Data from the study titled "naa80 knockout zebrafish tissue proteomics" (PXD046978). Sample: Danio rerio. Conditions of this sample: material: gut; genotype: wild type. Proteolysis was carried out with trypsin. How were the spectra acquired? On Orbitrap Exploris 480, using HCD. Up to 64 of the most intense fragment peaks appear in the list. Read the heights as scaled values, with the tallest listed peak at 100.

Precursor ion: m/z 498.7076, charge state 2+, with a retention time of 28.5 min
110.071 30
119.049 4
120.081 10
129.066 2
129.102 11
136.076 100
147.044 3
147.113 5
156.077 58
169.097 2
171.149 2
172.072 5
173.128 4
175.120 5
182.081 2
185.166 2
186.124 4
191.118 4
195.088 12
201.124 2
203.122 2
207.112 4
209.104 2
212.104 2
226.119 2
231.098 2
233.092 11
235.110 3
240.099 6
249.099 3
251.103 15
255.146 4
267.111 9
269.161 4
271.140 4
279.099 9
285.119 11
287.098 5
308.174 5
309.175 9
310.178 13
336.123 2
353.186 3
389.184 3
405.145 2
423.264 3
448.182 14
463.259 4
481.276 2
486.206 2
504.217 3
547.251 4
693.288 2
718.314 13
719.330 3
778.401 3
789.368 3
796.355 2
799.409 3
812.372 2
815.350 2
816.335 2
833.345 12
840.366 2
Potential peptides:
1. YDGNVYEH	99%
Molecular formula: C44H57N11O16
Monoisotopic mass: 995.3985 Da
Precursor error: +2.2 ppm
Backbone bonds with an ion: 7 of 7
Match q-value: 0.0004
Measured neutral mass: 995.401 Da
Specificity: one end was not made by the enzyme
Stretches of unproven order: none
Labelled peaks:
110.071: imm(H)
136.076: imm(Y)
156.077: y1
172.072: int. GN
251.103: a2
267.111: y2-H2O
271.140: int. GNV
279.099: b2
285.119: y2
287.098: int. DGN
336.123: b3
448.182: y3
547.251: y4
718.314: y6
833.345: y7